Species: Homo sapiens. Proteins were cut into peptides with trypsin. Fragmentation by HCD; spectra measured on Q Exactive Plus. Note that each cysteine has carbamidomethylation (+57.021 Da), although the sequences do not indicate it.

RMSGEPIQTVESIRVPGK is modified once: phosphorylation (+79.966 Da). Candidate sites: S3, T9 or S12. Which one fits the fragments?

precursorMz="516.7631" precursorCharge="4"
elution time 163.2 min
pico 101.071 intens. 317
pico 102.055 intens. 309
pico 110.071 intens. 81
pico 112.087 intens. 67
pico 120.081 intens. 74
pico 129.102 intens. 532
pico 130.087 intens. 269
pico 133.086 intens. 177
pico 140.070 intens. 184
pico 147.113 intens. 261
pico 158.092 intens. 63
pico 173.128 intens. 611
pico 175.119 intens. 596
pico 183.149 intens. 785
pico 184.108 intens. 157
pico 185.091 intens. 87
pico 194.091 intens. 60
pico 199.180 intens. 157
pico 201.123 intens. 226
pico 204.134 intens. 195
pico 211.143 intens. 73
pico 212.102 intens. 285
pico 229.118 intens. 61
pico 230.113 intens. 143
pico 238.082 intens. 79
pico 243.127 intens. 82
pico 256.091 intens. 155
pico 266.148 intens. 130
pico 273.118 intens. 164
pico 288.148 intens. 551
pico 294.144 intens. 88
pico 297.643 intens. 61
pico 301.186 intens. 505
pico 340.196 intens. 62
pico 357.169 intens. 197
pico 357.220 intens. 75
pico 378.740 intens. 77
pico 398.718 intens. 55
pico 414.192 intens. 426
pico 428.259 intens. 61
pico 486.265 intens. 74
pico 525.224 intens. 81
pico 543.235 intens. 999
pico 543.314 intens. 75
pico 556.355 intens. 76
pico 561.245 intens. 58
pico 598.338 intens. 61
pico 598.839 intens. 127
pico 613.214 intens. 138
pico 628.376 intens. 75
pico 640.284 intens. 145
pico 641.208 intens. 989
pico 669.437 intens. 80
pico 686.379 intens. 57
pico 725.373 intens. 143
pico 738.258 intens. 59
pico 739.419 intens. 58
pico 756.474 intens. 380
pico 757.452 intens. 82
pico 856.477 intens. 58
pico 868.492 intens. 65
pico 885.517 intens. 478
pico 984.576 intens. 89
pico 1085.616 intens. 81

The modification is placed on S3, which gives RMS(+79.97)GEPIQTVESIRVPGK. A fit to y10++ at 543.314, b5 at 641.208 and y10 at 1085.616 is obtained with S3 and not with T9. S3, not S12, is consistent with b5 at 641.208, y7 at 756.474 and y8 at 885.517.

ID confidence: secure
Peak labels: b5-H3PO4 (543.235), b5 (641.208), int. PI-CO (183.149), int. TV-CO (173.128), b2 (288.148), y1-H2O (129.102), y3 (301.186), y8 (885.517), b4-H3PO4 (414.192), y7 (756.474), imm Q (101.071), imm E (102.055), int. QT-H2O (212.102), y1-NH3 (130.087), y1 (147.113), int. TV (201.123), b3-H3PO4 (357.169), y2 (204.134), b6-H3PO4 (640.284), int. QT (230.113), a5 (613.214), y11-NH3++ (598.839), y9 (984.576), y10 (1085.616), y6 (669.437), y7++ (378.740), y5 (556.355), y10++ (543.314), int. ESIR (486.265), int. PI (211.143), imm R-NH3 (112.087), y8-NH3 (868.492), int. VE (229.118), y11-H2O++ (598.338), b6 (738.258)